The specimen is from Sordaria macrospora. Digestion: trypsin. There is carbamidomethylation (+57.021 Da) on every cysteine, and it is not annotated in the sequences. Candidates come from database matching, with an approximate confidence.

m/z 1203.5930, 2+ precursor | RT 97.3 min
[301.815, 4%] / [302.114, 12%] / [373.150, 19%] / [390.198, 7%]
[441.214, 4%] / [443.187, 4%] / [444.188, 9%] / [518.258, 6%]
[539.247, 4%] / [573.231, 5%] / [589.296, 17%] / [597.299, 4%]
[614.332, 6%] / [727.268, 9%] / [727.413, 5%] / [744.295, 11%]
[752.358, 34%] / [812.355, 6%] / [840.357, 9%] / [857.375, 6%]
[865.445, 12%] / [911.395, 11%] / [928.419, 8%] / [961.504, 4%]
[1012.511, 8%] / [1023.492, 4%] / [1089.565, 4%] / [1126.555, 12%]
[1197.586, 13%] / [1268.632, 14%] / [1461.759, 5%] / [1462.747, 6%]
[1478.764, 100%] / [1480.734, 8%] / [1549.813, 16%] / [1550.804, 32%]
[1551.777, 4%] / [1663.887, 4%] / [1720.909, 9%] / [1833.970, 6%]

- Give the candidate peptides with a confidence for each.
  DWAAENGLAPLAANFIYAQNEK
Posterior probability: 0.99

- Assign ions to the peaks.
  390.198 = y3, 518.258 = y4, 589.296 = y5, 752.358 = y6, 865.445 = y7, 1012.511 = y8, 1126.555 = y9, 1197.586 = y10, 1268.632 = y11, 1478.764 = y13, 1549.813 = y14, 302.114 = b2, 373.150 = b3, 444.188 = b4, 573.231 = b5, 744.295 = b7, 857.375 = b8, 928.419 = b9, 727.268 = b7-NH3, 840.357 = b8-NH3, 911.395 = b9-NH3, 443.187 = int(AQNE), 614.332 = int(PLAANF)

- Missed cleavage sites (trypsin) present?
  No, none.

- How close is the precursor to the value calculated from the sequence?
  Against the calculated m/z of 1203.5899, the error is +2.6 ppm.